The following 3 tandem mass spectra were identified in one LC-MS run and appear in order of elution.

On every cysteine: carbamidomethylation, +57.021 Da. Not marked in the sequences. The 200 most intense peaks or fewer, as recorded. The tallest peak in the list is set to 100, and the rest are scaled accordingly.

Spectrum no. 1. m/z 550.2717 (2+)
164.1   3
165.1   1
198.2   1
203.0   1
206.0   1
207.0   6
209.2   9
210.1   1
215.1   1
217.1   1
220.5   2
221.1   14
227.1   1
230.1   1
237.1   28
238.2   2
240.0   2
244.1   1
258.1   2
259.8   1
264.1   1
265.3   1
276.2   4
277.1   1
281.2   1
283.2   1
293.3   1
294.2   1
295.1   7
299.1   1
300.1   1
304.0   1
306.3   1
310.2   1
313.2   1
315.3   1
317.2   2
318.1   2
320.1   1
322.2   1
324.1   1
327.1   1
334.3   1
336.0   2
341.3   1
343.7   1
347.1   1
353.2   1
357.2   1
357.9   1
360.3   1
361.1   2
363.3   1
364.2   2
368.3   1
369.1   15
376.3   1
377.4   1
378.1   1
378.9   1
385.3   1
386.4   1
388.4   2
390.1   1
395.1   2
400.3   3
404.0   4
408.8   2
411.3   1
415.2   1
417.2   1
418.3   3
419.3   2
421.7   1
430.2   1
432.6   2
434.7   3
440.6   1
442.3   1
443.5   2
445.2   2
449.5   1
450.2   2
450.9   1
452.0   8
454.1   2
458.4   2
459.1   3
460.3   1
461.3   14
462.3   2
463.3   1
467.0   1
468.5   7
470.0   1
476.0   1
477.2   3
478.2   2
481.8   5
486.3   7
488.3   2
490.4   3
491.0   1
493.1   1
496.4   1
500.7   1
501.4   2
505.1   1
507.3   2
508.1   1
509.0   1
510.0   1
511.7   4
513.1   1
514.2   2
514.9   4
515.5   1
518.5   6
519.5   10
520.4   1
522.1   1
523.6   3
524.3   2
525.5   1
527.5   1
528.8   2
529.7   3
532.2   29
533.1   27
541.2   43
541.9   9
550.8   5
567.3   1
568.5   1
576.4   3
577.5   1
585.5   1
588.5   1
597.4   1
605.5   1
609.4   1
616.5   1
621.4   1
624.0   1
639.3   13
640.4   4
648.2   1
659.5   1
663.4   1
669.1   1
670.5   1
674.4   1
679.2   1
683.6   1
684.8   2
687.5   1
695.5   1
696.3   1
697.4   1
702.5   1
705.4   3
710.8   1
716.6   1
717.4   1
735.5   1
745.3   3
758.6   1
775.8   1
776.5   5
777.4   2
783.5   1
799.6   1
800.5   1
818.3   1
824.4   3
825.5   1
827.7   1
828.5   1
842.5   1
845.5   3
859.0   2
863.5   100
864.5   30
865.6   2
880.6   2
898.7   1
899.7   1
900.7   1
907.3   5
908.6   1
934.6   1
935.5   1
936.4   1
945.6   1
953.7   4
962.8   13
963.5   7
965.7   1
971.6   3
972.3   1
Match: HVSAEDGKEK
P(correct): 0.99
Not ruled out: -
Modifications: none
Elemental formula: C45H74N14O18
Bonds covered: 8 of 9
Species: Staphylococcus aureus
Identified fragments:
863.5: y8
541.2: parent-H2O 2+
864.5: y8 iso1
237.1: b2
461.3: y4
962.8: y9
639.3: b6
209.2: a2
776.5: y7
953.7: b9
276.2: y2
640.4: b6 iso1
705.4: y6
576.4: y5
824.4: b8
845.5: y8-H2O
462.3: y4 iso1
524.3: b5
395.1: b4
777.4: y7 iso1
577.5: y5 iso1
825.5: b8 iso1

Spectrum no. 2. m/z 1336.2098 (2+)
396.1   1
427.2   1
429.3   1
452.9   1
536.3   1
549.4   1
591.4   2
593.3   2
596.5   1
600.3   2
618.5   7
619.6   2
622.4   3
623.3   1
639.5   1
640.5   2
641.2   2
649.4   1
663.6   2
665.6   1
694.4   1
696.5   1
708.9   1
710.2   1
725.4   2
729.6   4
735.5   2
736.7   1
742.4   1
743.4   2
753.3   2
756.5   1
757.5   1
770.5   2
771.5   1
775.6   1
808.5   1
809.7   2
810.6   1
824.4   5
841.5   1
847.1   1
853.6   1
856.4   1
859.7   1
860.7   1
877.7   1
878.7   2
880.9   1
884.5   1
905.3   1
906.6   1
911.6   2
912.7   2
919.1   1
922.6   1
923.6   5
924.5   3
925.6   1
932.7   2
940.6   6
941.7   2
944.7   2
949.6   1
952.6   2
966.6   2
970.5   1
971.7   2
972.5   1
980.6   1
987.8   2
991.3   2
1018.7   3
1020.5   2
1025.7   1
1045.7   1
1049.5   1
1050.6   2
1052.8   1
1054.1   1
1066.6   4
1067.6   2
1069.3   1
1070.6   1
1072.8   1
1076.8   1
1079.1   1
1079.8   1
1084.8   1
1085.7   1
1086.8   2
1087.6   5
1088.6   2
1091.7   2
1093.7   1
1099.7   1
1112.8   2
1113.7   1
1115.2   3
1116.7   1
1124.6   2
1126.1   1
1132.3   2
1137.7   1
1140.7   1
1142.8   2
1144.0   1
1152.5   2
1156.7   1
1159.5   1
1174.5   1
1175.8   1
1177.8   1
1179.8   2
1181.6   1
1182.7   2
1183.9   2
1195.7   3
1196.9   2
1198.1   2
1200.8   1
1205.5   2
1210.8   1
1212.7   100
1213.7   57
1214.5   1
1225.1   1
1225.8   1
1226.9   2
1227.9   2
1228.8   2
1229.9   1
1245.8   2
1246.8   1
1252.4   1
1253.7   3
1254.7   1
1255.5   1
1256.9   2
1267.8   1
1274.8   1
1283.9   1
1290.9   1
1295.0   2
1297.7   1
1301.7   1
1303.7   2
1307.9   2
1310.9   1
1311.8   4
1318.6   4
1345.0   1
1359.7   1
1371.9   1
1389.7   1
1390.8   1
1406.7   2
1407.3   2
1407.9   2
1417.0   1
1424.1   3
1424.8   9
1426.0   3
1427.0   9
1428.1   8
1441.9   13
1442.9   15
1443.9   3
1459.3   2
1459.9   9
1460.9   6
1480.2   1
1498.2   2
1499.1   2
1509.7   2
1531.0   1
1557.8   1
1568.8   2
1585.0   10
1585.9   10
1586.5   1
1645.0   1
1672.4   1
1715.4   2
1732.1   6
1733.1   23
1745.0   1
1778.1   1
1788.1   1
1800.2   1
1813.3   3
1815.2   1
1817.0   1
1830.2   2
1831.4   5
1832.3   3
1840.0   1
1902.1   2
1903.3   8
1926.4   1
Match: LEDNANIAVFSATIPQQLQPFLNK
P(correct): 0.90
Not ruled out: -
Modifications: none
Elemental formula: C121H191N31O37
Bonds covered: 5 of 23
Species: Staphylococcus aureus
Identified fragments:
1212.7: y10
1213.7: y10 iso1
1442.9: b14-NH3
1441.9: b14-H2O
1585.0: y14
1585.9: y14 iso1
1459.9: b14
1427.0: y12
1428.1: y12 iso1
618.5: y5
1732.1: y15
940.6: b9
1460.9: b14 iso1
824.4: b8-NH3
1087.6: b10
923.6: b9-NH3
729.6: y6-NH3
1195.7: y10-NH3
1443.9: b14-NH3 iso1
924.5: b9-NH3 iso1
640.5: b6-NH3
941.7: b9 iso1
753.3: b7-NH3
1307.9: y11-H2O
1196.9: y10-NH3 iso1
1088.6: b10 iso1
619.6: y5 iso1

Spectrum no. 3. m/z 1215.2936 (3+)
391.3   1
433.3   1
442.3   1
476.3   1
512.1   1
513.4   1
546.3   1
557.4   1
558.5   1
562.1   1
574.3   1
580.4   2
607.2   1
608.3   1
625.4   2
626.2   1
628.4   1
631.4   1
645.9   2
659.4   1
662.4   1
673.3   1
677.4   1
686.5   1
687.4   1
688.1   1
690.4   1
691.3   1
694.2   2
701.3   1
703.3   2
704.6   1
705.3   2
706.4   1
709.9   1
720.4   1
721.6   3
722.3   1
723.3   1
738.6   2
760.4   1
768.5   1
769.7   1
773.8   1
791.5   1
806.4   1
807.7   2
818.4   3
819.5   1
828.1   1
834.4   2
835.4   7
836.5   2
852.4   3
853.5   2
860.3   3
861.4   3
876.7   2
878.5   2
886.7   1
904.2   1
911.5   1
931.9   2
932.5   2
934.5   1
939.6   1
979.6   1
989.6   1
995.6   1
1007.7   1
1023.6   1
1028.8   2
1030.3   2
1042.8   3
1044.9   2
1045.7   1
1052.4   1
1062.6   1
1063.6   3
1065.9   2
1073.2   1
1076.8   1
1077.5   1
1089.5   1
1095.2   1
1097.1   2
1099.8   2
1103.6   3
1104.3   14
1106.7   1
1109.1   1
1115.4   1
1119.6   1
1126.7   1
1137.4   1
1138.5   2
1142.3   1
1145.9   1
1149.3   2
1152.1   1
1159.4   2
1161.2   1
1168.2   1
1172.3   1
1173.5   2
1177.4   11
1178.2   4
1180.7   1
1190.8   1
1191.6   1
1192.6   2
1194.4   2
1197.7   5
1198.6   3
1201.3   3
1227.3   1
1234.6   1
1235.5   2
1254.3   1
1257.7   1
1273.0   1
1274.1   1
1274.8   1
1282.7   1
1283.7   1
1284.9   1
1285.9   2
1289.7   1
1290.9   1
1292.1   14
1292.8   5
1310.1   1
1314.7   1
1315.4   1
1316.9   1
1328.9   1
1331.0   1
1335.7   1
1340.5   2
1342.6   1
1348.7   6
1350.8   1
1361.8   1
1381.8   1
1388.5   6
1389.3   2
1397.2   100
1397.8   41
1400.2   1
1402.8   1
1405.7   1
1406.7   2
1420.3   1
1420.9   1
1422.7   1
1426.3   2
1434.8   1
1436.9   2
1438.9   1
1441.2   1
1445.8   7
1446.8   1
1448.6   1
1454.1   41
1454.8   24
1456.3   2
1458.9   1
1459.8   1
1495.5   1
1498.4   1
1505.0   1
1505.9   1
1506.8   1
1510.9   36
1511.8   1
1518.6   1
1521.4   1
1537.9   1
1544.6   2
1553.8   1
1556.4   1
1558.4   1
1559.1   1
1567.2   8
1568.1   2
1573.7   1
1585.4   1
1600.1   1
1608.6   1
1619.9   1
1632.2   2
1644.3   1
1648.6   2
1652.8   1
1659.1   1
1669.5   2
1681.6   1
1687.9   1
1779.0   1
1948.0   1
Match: FSNYLLNPINDFPELFTDTLVNSISANKDITK
P(correct): 0.90
Not ruled out: -
Modifications: none
Elemental formula: C166H255N39O53
Bonds covered: 7 of 31
Species: Staphylococcus aureus
Identified fragments:
1397.2: y25 2+
1454.1: y26 2+
1454.8: b26-H2O 2+
1292.1: y23 2+
1177.4: y21 2+
1567.2: y28 2+
835.4: b7-NH3
852.4: b7
1103.6: y20 2+
1648.6: y29 2+
836.5: b7-NH3 iso1
853.5: b7 iso1

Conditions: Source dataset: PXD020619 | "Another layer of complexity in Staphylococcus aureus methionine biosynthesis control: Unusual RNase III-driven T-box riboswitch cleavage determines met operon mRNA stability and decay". The sample was obtained from Staphylococcus aureus subsp. aureus str. Newman. Digestion protease: trypsin. The fragments were produced by CID. MS2 resolution: low (0.5 m/z tolerance).